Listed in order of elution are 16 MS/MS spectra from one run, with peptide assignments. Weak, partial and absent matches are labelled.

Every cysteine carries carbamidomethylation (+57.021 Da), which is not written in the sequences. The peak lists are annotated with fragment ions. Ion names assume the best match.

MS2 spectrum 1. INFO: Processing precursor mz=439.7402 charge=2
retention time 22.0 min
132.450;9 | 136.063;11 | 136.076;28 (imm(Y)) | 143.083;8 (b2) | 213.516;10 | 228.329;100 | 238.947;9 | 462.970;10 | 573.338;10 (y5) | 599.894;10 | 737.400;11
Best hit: AAYAQQVK, weak, 60%; alternatively none of these, weak, 40%

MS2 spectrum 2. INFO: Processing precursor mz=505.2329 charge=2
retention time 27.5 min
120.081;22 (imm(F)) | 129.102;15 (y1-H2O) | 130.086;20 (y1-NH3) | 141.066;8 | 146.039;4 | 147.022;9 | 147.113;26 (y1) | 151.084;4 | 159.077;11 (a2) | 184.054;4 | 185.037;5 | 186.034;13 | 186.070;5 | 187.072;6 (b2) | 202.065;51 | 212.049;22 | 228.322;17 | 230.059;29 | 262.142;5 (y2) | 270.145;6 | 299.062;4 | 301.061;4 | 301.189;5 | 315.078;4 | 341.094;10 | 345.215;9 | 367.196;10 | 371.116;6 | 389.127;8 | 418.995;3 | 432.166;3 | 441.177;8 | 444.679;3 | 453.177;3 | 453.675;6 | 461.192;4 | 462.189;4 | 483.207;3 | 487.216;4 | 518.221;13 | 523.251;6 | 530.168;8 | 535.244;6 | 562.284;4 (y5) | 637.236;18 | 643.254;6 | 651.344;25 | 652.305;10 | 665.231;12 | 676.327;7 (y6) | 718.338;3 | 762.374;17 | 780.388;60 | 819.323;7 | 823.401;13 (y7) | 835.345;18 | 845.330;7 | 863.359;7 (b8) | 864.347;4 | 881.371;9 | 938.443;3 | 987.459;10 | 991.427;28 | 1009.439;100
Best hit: ADFNNSVDK, strong, 85%; alternatively none of these, very weak, 15%

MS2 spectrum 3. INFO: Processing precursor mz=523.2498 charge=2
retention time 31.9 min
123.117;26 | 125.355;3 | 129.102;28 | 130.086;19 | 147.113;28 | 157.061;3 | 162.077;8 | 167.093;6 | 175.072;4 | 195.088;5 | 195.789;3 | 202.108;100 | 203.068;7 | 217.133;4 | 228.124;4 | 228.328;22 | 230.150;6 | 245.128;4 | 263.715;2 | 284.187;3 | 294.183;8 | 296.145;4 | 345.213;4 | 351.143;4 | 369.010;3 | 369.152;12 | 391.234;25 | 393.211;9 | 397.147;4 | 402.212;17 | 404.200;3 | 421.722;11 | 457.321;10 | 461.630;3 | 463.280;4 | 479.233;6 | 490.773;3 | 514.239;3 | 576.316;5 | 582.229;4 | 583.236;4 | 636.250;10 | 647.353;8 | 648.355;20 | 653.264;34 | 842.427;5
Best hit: none found

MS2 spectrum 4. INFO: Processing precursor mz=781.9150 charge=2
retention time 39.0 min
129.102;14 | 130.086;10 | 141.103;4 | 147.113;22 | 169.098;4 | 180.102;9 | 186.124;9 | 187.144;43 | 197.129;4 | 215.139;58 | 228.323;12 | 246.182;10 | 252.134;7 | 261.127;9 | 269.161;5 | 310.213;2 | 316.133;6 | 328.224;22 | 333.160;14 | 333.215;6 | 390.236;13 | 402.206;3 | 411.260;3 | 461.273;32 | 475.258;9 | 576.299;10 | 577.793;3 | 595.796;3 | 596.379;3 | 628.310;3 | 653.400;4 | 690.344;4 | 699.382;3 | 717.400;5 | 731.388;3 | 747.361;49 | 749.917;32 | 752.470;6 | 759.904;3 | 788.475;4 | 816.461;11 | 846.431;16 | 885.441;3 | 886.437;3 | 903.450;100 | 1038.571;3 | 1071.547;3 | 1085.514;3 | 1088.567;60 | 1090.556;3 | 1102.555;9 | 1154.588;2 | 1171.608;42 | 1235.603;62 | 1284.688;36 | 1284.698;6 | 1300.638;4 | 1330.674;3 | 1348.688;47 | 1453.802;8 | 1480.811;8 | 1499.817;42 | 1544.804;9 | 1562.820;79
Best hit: no confident match

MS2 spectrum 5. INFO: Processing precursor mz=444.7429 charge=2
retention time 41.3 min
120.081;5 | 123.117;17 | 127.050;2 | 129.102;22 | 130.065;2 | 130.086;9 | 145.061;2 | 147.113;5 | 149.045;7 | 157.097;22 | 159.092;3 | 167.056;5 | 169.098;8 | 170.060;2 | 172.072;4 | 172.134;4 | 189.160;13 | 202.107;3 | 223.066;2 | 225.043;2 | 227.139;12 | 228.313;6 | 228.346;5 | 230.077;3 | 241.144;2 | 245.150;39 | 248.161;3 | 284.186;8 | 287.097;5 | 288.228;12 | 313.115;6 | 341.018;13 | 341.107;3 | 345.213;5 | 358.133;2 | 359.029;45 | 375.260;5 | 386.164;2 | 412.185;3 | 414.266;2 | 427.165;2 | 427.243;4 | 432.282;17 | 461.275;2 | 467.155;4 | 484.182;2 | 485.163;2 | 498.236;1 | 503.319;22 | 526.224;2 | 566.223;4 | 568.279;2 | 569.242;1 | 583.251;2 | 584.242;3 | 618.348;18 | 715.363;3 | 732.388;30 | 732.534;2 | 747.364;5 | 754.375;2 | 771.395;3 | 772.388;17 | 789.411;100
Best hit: no reliable match

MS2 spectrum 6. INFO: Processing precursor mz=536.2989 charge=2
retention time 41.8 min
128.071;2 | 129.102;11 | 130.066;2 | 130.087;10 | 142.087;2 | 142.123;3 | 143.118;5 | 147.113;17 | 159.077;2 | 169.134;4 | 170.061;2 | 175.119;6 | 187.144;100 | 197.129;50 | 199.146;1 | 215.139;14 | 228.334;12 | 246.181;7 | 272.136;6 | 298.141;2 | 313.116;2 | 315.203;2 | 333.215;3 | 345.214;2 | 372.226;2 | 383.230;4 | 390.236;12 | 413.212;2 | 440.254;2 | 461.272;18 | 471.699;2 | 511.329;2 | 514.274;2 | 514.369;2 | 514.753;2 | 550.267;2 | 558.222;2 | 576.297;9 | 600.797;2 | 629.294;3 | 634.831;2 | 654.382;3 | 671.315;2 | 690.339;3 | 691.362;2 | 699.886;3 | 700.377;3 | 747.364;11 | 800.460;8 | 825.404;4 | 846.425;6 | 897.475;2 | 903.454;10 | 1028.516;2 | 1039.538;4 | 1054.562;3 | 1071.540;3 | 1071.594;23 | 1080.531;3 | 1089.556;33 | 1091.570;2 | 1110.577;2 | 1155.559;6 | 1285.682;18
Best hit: not identified

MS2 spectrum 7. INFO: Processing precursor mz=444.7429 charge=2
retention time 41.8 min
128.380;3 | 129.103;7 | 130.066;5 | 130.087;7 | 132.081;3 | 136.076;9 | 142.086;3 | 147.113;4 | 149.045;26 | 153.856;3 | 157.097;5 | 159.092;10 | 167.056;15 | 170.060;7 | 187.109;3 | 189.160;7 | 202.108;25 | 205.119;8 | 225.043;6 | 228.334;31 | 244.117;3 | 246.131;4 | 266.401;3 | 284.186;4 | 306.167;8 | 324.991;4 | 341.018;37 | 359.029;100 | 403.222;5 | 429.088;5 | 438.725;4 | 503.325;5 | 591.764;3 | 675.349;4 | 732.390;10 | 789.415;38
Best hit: none found

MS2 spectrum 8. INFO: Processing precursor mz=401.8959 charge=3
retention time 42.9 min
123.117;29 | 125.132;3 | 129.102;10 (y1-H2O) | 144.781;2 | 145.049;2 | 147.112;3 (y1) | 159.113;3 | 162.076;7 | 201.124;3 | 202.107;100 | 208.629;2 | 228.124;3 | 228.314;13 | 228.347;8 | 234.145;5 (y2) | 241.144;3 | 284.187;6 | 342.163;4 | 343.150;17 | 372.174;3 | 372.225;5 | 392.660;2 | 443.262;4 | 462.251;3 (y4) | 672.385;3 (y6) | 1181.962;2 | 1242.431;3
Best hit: QQFKPILDSK, strong, 85%; alternatively none of these, very weak, 15%

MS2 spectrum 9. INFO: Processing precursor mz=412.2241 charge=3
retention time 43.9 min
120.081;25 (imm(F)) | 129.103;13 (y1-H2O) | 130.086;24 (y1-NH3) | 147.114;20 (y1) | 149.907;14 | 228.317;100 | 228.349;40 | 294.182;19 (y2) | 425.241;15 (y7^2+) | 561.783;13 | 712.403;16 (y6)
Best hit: LSGQHAAYIFK, strong, 90%

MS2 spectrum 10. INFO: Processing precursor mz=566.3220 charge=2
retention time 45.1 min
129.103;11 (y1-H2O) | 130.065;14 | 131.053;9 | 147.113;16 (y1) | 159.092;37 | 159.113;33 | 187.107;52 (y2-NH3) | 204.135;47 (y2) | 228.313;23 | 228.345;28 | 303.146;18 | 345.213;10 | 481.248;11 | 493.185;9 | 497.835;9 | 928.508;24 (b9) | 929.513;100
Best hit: AVSQIAEKTGK, very weak, 30%; alternatively none of these, moderate, 70%

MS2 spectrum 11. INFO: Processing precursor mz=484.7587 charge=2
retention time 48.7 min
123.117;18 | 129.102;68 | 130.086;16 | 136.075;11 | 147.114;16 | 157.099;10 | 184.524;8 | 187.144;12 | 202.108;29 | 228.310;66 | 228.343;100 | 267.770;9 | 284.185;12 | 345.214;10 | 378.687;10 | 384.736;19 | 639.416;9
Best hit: not identified

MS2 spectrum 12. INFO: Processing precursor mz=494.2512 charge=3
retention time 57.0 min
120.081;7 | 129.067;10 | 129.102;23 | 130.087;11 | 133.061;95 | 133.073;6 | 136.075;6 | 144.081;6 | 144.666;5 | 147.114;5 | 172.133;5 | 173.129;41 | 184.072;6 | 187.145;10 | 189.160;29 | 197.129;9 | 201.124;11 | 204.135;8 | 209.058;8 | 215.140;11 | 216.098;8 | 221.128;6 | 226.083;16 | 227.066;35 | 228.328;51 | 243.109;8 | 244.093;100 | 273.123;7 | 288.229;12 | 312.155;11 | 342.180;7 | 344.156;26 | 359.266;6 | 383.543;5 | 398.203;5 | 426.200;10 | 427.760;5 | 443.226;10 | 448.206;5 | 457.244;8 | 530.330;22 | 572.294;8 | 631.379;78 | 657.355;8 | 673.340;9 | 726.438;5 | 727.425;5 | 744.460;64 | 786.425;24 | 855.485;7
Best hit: no peptide assigned

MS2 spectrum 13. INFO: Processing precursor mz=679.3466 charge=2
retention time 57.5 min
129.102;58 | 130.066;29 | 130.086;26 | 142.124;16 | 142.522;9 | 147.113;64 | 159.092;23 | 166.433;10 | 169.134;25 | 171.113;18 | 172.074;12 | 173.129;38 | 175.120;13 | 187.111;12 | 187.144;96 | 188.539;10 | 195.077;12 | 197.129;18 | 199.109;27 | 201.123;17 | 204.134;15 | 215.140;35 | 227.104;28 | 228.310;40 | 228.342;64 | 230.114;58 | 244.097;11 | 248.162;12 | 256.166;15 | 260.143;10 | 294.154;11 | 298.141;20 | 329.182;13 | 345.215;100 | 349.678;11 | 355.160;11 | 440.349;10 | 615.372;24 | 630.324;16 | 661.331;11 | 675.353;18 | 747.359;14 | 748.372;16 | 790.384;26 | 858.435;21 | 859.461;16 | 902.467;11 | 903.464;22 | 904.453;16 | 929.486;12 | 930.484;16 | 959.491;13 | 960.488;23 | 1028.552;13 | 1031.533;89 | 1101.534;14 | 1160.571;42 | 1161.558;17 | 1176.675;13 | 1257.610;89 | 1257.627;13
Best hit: unknown

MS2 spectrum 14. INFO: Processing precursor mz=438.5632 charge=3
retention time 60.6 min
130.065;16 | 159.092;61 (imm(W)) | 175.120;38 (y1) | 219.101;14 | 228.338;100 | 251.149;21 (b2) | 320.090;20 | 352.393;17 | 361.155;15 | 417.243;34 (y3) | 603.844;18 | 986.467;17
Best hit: LHQFGWQIER, moderate, 70%; alternatively none of these, very weak, 30%

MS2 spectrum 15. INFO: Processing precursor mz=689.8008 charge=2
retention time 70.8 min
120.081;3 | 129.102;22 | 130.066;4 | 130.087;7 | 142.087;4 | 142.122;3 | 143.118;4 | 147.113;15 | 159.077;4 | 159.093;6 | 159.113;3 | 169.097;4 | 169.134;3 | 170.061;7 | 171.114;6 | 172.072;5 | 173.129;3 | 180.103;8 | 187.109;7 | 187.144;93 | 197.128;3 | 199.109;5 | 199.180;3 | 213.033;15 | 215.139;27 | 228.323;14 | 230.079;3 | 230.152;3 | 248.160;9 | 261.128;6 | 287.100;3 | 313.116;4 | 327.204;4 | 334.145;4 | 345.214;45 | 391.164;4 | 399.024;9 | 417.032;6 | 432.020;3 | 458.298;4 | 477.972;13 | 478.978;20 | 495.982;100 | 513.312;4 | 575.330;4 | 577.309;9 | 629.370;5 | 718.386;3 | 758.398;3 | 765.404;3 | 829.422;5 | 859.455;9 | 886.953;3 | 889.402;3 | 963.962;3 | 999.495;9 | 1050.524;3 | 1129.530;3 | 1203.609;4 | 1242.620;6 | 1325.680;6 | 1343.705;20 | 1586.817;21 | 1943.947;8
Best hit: no confident match

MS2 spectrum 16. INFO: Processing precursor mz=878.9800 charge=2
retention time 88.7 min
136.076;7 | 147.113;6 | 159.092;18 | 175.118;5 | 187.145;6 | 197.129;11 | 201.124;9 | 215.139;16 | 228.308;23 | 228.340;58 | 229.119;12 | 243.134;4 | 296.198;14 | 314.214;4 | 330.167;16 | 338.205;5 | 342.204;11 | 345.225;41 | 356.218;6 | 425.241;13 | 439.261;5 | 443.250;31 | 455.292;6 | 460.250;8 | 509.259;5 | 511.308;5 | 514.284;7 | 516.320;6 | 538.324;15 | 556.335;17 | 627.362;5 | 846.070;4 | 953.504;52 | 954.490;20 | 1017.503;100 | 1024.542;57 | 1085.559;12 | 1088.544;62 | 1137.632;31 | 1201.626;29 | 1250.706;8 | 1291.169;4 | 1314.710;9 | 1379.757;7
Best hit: not identified

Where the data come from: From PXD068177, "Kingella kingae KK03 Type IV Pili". The sample derives from Kingella kingae PYKK081. Proteomic identification of proteins in purified type IV pili from wild-type Kingella kingae strain KK03, used to find the minor pilins that make up the pilus. A single pilus preparation was analysed; the rest of the study used genetics, adherence, motility and transformation assays. The sample: strain: KK03; genotype: wild type; material: purified type IV pili; medium: chocolate agar. Digestion: trypsin. Spectra from Orbitrap Exploris 480.